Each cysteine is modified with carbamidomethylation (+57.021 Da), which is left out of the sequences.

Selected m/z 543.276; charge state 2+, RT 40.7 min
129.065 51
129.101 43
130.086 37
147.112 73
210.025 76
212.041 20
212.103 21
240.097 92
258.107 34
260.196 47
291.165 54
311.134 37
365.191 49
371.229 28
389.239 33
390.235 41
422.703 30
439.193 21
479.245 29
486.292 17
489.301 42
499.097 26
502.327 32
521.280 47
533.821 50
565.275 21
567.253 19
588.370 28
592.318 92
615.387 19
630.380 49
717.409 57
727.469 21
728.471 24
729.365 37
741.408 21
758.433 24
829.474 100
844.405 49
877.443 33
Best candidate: GAIDHAAAFGR
Confidence in the match: 99%
Competing matches: nothing close
Modified residues: none
Formula: C47H72N16O14
Calculated monoisotopic mass: 1084.5414 Da
Share of listed intensity explained: 25%
Cleavages seen: 5 of 10
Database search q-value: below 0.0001
Organism: Cricetulus griseus
Matched peaks: 129.07 b2, 365.19 y7 2+, 422.70 y8 2+, 479.25 y9 2+, 521.28 y5, 565.28 b6, 592.32 y6, 729.37 y7, 844.41 y8
Likely also present: EQAQQIELK [z=2] - 147.11 y1, 258.11 b2, 260.20 y2, 389.24 y3, 630.38 y5, 758.43 y6, 829.47 y7

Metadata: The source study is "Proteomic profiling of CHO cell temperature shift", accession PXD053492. The sample is from Cricetulus griseus. Conditions of this sample: strain: CHO-K1 (monoclonal antibody producing); material: cells; medium: SFM-II; treatment: temperature shift to 31 °C. Digested with trypsin. Mass spectrometer Orbitrap Eclipse, fragmentation HCD.